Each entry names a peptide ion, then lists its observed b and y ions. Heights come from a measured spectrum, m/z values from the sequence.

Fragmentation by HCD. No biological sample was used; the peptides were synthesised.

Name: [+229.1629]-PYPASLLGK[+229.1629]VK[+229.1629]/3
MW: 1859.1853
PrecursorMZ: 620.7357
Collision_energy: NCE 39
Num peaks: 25
327.223 20 b(1)
376.276 360 y(1)
416.805 40 y(3)++
445.315 150 y(4)++
475.344 160 y(2)
490.286 450 b(2)
501.857 130 y(5)++
558.399 50 y(6)++
601.915 80 y(7)++
637.434 50 y(8)++
658.376 60 b(4)
685.960 999 y(9)++
693.431 120 b(9)++
742.966 100 b(10)++
745.408 90 b(5)
767.492 100 y(10)++
832.602 30 y(3)
858.492 70 b(6)
889.624 190 y(4)
971.576 40 b(7)
1002.708 70 y(5)
1115.792 20 y(6)
1202.824 30 y(7)
1273.861 10 y(8)
1370.914 50 y(9)

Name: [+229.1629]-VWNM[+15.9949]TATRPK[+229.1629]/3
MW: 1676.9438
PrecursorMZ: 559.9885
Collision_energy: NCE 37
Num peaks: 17
237.168 122 y(2)++
315.218 122 y(3)++
329.239 387 b(1)
365.742 41 y(4)++
376.276 245 y(1)
401.261 510 y(5)++
451.785 143 y(6)++
473.328 999 y(2)
515.318 367 b(2)
582.324 20 y(8)++
603.319 82 b(8)++
629.361 387 b(3)
675.364 143 y(9)++
776.396 41 b(4)
801.514 20 y(5)
877.444 61 b(5)
902.562 61 y(6)

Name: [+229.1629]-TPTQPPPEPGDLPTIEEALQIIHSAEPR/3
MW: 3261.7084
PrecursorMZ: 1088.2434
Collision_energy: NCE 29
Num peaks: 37
175.119 30 y(1)
272.172 330 y(2)
331.218 130 b(1)
401.214 40 y(3)
472.251 30 y(4)
525.788 30 y(9)++
529.318 60 b(3)
559.283 150 y(5)
582.330 40 y(10)++
617.849 20 y(11)++
657.377 999 b(4)
682.370 30 y(12)++
696.342 240 y(6)
754.430 120 b(5)
809.426 230 y(7)
902.484 200 y(16)++
922.510 190 y(8)
959.026 70 y(17)++
1050.569 270 y(9)
1077.578 519 b(8)
1093.576 140 y(20)++
1163.653 140 y(10)
1206.624 40 y(22)++
1231.652 30 b(10)
1234.690 130 y(11)
1255.150 90 y(23)++
1303.677 290 y(24)++
1346.679 190 b(11)
1352.723 60 b(23)++
1363.733 140 y(12)
1459.763 360 b(12)
1466.756 40 y(27)++
1492.775 180 y(13)
1605.859 40 y(14)
1706.907 50 y(15)
1770.948 30 b(15)
1803.960 190 y(16)

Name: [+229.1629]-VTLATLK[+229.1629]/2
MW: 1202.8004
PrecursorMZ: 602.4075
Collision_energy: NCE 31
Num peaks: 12
329.239 759 b(1)
376.276 400 y(1)
430.286 380 b(2)
489.360 210 y(2)
543.370 400 b(3)
590.407 430 y(3)
614.407 420 b(4)
661.445 559 y(4)
715.455 280 b(5)
774.529 300 y(5)
828.539 170 b(6)
875.576 999 y(6)

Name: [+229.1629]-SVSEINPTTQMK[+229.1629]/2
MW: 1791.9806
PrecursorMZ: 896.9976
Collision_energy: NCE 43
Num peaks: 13
317.202 739 b(1)
376.276 440 y(1)
416.271 410 b(2)
503.303 480 b(3)
507.316 280 y(2)
632.345 999 b(4)
635.375 150 y(3)
736.422 130 y(4)
745.429 260 b(5)
837.470 30 y(5)
859.472 270 b(6)
934.523 180 y(6)
1048.566 40 y(7)

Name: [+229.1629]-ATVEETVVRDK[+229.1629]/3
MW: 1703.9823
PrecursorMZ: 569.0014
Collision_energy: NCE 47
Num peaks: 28
301.207 669 b(1)
324.206 50 y(3)++
373.740 50 y(4)++
376.276 999 y(1)
402.255 729 b(2)
423.274 50 y(5)++
473.798 200 y(6)++
491.303 500 y(2)
501.323 569 b(3)
538.319 100 y(7)++
602.840 50 y(8)++
607.851 30 b(9)++
630.366 909 b(4)
647.404 30 y(3)
652.375 70 y(9)++
665.364 40 b(10)++
702.898 60 y(10)++
746.472 30 y(4)
759.409 460 b(5)
845.541 20 y(5)
860.456 240 b(6)
946.588 30 y(6)
959.525 50 b(7)
1058.593 50 b(8)
1075.631 70 y(7)
1204.673 70 y(8)
1303.742 30 y(9)
1404.790 20 y(10)

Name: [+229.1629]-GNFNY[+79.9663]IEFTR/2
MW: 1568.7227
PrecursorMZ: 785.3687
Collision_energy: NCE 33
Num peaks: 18
175.119 999 y(1)
276.167 430 y(2)
287.192 350 b(1)
401.235 450 b(2)
423.235 879 y(3)
548.303 210 b(3)
552.278 230 y(4)
662.346 350 b(4)
665.362 130 y(5)
905.376 529 b(5)
908.391 100 y(6)
1018.460 330 b(6)
1022.434 150 y(7)
1147.502 659 b(7)
1169.503 170 y(8)
1283.546 100 y(9)
1294.571 230 b(8)
1395.618 210 b(9)

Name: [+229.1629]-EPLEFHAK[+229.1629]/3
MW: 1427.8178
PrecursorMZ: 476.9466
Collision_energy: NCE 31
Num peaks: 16
292.690 509 y(3)++
359.213 180 b(1)
366.224 210 y(4)++
376.276 300 y(1)
430.745 30 y(5)++
447.313 999 y(2)
456.266 60 b(2)
491.763 170 b(6)++
527.282 40 b(7)++
535.813 140 y(7)++
569.350 170 b(3)
584.372 240 y(3)
698.392 629 b(4)
731.440 50 y(4)
845.461 490 b(5)
860.483 10 y(5)